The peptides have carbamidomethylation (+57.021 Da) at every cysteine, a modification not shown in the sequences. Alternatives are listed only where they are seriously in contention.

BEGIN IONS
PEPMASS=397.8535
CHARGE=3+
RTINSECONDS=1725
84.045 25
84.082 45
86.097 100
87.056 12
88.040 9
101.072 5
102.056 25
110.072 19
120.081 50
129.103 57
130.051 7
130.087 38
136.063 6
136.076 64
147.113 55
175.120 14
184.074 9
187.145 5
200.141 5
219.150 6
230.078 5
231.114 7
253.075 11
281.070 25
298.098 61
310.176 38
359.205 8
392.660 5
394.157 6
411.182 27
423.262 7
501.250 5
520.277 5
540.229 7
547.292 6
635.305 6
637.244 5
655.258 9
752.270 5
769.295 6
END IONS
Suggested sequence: CHLEDNLYK
Conf.: very strong
Chemical formula: C51H78N14O17S
Mass error: -0.3 ppm
Explained intensity: 78%
Bonds covered: 7 of 8
Source protein: Integrin beta-2 (ITGB2, P05107)
Protein positions: 286-294
Organism: Homo sapiens
Matched peaks: E-H2O immonium 84.045, K-NH3 immonium 84.082, L/I immonium 86.097, N immonium 87.056, D immonium 88.040, E immonium 102.056, H immonium 110.072, y1-H2O 129.103, y1-NH3 130.087, Y immonium 136.076, y1 147.113, int DN 230.078, b2 298.098, y2 310.176, b3 411.182, y3 423.262, y4-NH3 520.277, b4 540.229, y5-NH3 635.305, b5-H2O 637.244, b5 655.258, b6-NH3 752.270, b6 769.295

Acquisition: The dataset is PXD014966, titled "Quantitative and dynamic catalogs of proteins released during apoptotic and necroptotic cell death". The sample was obtained from Homo sapiens. Experimental condition: time: 1 h; method: label-free. The proteins underwent trypsin digestion. Peptides were fragmented with HCD.